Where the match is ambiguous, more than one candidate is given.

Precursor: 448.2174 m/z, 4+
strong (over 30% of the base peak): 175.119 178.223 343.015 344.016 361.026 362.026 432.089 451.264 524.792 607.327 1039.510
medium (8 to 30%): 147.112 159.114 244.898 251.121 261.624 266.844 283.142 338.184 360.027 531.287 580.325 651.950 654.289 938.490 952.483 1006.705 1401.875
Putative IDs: {"SVHSQDPSGDSK[GG]LYR": "90%"}
PTMs: a diglycine remnant of ubiquitin on K12
Chemical formula: C74H116N24O28
Precursor mass error: +0.8 ppm
Explained intensity: 24%
Bond coverage: 6 of 14
Protein match: Transcriptional regulator Kaiso (ZBTB33, Q86T24)
Protein positions: 571-585
Neutral mass: 1788.840 Da
What each peak is: y_1 (175.12); y_3 (451.26); y_8 (1039.51); y_2 (338.18); b_6 (654.29); a_2 (159.11); y_7 (952.48); b_5-NH3^2 (261.62)

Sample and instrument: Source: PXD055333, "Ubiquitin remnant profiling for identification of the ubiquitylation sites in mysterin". Taxon: Homo sapiens. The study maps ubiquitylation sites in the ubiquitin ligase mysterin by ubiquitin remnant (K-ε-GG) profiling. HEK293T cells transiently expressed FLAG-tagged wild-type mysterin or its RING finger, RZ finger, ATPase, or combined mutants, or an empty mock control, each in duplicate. Conditions of this sample: strain: HEK293T; material: cells; genotype: mysterin RZ finger mutant (H4509A) overexpression; extract: K-ε-GG ubiquitin remnant peptide enrichment. The proteins underwent trypsin digestion. Mass spectrometer: Orbitrap Fusion Lumos. Fragmentation method: HCD.